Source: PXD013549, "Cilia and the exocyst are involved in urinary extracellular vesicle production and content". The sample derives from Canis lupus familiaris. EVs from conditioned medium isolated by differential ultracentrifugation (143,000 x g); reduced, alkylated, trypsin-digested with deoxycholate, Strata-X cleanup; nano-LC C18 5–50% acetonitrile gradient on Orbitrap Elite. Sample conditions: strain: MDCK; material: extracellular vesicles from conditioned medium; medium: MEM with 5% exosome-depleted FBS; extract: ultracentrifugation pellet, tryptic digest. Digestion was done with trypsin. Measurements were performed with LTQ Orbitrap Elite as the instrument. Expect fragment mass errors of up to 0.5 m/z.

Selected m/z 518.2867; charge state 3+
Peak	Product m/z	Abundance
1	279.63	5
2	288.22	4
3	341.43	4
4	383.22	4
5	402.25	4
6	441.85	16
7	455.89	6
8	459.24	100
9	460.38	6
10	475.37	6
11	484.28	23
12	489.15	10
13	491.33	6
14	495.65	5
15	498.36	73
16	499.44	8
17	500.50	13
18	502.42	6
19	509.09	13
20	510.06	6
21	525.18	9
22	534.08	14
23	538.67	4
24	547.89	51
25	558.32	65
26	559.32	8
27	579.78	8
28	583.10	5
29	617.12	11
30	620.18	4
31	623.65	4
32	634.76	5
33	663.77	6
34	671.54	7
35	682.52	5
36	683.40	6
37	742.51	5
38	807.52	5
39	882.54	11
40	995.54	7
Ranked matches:
1. VKDATGVAETHAVVR - leaning
Precursor neutral mass: 1551.838 Da
Explained peaks:
498.36 → b5-NH3
441.85 → y8^2
882.54 → y8
499.44 → b5-NH3+i
671.54 → b7
491.33 → y9^2
742.51 → b8
682.52 → y6